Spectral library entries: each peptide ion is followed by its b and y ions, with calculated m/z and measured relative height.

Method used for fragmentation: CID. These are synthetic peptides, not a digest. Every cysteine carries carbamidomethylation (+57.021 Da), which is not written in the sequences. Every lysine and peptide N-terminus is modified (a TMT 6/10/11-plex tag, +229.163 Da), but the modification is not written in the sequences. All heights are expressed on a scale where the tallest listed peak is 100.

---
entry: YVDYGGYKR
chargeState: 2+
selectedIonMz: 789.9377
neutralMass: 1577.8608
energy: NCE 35
peaks:
- Mz: 393.234
  i: 15
  annotation: "b1"
- Mz: 486.777
  i: 44
  annotation: "y6(2+)"
- Mz: 492.302
  i: 10
  annotation: "b2"
- Mz: 532.377
  i: 3
  annotation: "y2"
- Mz: 544.290
  i: 6
  annotation: "y7(2+)"
- Mz: 607.329
  i: 100
  annotation: "b3"
- Mz: 695.440
  i: 2
  annotation: "y3"
- Mz: 702.882
  i: 16
  annotation: "b8(2+)"
- Mz: 752.462
  i: 6
  annotation: "y4"
- Mz: 770.392
  i: 7
  annotation: "b4"
- Mz: 809.483
  i: 8
  annotation: "y5"
- Mz: 827.414
  i: 2
  annotation: "b5"
- Mz: 884.435
  i: 1
  annotation: "b6"
- Mz: 972.546
  i: 100
  annotation: "y6"
- Mz: 1047.499
  i: 2
  annotation: "b7"
- Mz: 1087.573
  i: 15
  annotation: "y7"
- Mz: 1186.642
  i: 13
  annotation: "y8"
- Mz: 1404.756
  i: 8
  annotation: "b8"

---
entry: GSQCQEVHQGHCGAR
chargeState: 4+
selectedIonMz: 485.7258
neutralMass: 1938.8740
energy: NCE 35
peaks:
- Mz: 175.119
  i: 3
  annotation: "y1"
- Mz: 200.761
  i: 1
  annotation: "y5(3+)"
- Mz: 219.768
  i: 2
  annotation: "y6(3+)"
- Mz: 232.108
  i: 3
  annotation: "y4(2+)"
- Mz: 246.156
  i: 1
  annotation: "y2"
- Mz: 287.192
  i: 6
  annotation: "b1"
- Mz: 300.637
  i: 9
  annotation: "y5(2+)"
- Mz: 303.178
  i: 12
  annotation: "y3"
- Mz: 308.140
  i: 8
  annotation: "y8(3+)"
- Mz: 329.148
  i: 3
  annotation: "y6(2+)"
- Mz: 341.163
  i: 17
  annotation: "y9(3+)"
- Mz: 374.224
  i: 20
  annotation: "b2"
- Mz: 384.177
  i: 15
  annotation: "y10(3+)"
- Mz: 393.177
  i: 8
  annotation: "y7(2+)"
- Mz: 426.863
  i: 2
  annotation: "y11(3+)"
- Mz: 461.707
  i: 80
  annotation: "y8(2+)"
- Mz: 463.208
  i: 51
  annotation: "y4"
- Mz: 480.207
  i: 20
  annotation: "y12(3+)"
- Mz: 493.232
  i: 3
  annotation: "b11(3+)"
- Mz: 502.282
  i: 77
  annotation: "b3"
- Mz: 511.241
  i: 85
  annotation: "y9(2+)"
- Mz: 522.893
  i: 1
  annotation: "y13(3+)"
- Mz: 546.575
  i: 9
  annotation: "b12(3+)"
- Mz: 565.582
  i: 2
  annotation: "b13(3+)"
- Mz: 575.762
  i: 100
  annotation: "y10(2+)"
- Mz: 578.274
  i: 8
  annotation: "b8(2+)"
- Mz: 589.261
  i: 7
  annotation: "b14(3+)"
- Mz: 600.267
  i: 8
  annotation: "y5"
- Mz: 639.791
  i: 56
  annotation: "y11(2+)"
- Mz: 642.304
  i: 7
  annotation: "b9(2+)"
- Mz: 657.289
  i: 20
  annotation: "y6"
- Mz: 662.313
  i: 27
  annotation: "b4"
- Mz: 670.814
  i: 18
  annotation: "b10(2+)"
- Mz: 719.807
  i: 31
  annotation: "y12(2+)"
- Mz: 739.344
  i: 6
  annotation: "b11(2+)"
- Mz: 785.347
  i: 11
  annotation: "y7"
- Mz: 790.372
  i: 7
  annotation: "b5"
- Mz: 919.414
  i: 6
  annotation: "b6"
- Mz: 922.406
  i: 2
  annotation: "y8"

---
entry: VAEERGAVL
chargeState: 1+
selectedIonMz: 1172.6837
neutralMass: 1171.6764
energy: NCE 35
peaks:
- Mz: 329.239
  i: 3
  annotation: "b1"
- Mz: 400.276
  i: 12
  annotation: "b2"
- Mz: 515.330
  i: 46
  annotation: "y5"
- Mz: 529.318
  i: 30
  annotation: "b3"
- Mz: 644.373
  i: 100
  annotation: "y6"
- Mz: 658.361
  i: 29
  annotation: "b4"
- Mz: 773.415
  i: 8
  annotation: "y7"
- Mz: 814.462
  i: 64
  annotation: "b5"
- Mz: 844.452
  i: 12
  annotation: "y8"
- Mz: 871.484
  i: 10
  annotation: "b6"
- Mz: 942.521
  i: 27
  annotation: "b7"
- Mz: 1041.589
  i: 88
  annotation: "b8"

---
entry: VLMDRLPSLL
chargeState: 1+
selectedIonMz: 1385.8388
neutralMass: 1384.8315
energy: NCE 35
peaks:
- Mz: 429.271
  i: 1
  annotation: "y4"
- Mz: 442.323
  i: 7
  annotation: "b2"
- Mz: 573.363
  i: 7
  annotation: "b3"
- Mz: 688.390
  i: 37
  annotation: "b4"
- Mz: 698.456
  i: 100
  annotation: "y6"
- Mz: 813.483
  i: 3
  annotation: "y7"
- Mz: 844.491
  i: 42
  annotation: "b5"
- Mz: 944.523
  i: 3
  annotation: "y8"
- Mz: 957.575
  i: 19
  annotation: "b6"
- Mz: 1057.607
  i: 6
  annotation: "y9"
- Mz: 1141.660
  i: 28
  annotation: "b8"
- Mz: 1254.744
  i: 62
  annotation: "b9"

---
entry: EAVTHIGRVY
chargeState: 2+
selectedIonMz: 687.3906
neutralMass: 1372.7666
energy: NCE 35
peaks:
- Mz: 359.213
  i: 18
  annotation: "b1"
- Mz: 384.216
  i: 14
  annotation: "b5(2+)"
- Mz: 423.235
  i: 1
  annotation: "y7(2+)"
- Mz: 430.250
  i: 16
  annotation: "b2"
- Mz: 437.251
  i: 3
  annotation: "y3"
- Mz: 440.758
  i: 9
  annotation: "b6(2+)"
- Mz: 469.269
  i: 4
  annotation: "b7(2+)"
- Mz: 472.769
  i: 2
  annotation: "y8(2+)"
- Mz: 494.272
  i: 13
  annotation: "y4"
- Mz: 508.288
  i: 5
  annotation: "y9(2+)"
- Mz: 529.318
  i: 20
  annotation: "b3"
- Mz: 547.319
  i: 100
  annotation: "b8(2+)"
- Mz: 596.854
  i: 87
  annotation: "b9(2+)"
- Mz: 607.356
  i: 9
  annotation: "y5"
- Mz: 630.366
  i: 23
  annotation: "b4"
- Mz: 744.415
  i: 13
  annotation: "y6"
- Mz: 767.425
  i: 18
  annotation: "b5"
- Mz: 845.463
  i: 25
  annotation: "y7"
- Mz: 880.509
  i: 9
  annotation: "b6"
- Mz: 937.530
  i: 5
  annotation: "b7"
- Mz: 944.531
  i: 13
  annotation: "y8"
- Mz: 1015.568
  i: 23
  annotation: "y9"
- Mz: 1093.632
  i: 1
  annotation: "b8"
- Mz: 1192.700
  i: 9
  annotation: "b9"